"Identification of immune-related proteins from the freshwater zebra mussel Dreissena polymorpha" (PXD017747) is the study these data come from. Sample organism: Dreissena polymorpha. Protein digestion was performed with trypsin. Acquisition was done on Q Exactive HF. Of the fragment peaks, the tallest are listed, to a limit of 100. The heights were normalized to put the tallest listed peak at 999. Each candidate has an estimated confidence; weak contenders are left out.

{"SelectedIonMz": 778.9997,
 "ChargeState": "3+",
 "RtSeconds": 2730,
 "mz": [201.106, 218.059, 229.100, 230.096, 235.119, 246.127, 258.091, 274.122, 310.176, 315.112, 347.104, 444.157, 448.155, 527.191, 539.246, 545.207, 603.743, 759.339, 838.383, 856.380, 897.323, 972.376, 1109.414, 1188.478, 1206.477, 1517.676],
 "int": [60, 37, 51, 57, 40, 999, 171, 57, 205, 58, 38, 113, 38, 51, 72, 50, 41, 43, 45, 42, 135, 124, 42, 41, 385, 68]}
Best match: C(+57.02)IPC(+57.02)GETPTIPHGTC(+57.02)DGGDYK - 0.90
Calculated mass: 2333.9715 Da | Precursor error: +2.5 ppm | Cleavages seen: 7 of 20 | From protein: Uncharacterized protein (DPMN_012695, A0A9D4N6H0) | Protein positions: 607-627 | Organism: Dreissena polymorpha | Residues whose order the peaks leave open: C1-I2, P3-T7, P8-I10, G13-D16, G17-D19, Y20-K21
Annotation: 218.059: internal C(+57.02)G | 230.096: internal PC(+57.02)-CO | 235.119: internal PH | 246.127: a2 | 258.091: internal PC(+57.02) | 274.122: b2 | 310.176: y2 | 315.112: internal PC(+57.02)G | 347.104: internal C(+57.02)GE | 444.157: internal PC(+57.02)GE | 539.246: y5 | 603.743: y11++ | 759.339: y14++ | 972.376: y9 | 1109.414: y10 | 1188.478: y11-H2O | 1206.477: y11 | 1517.676: y14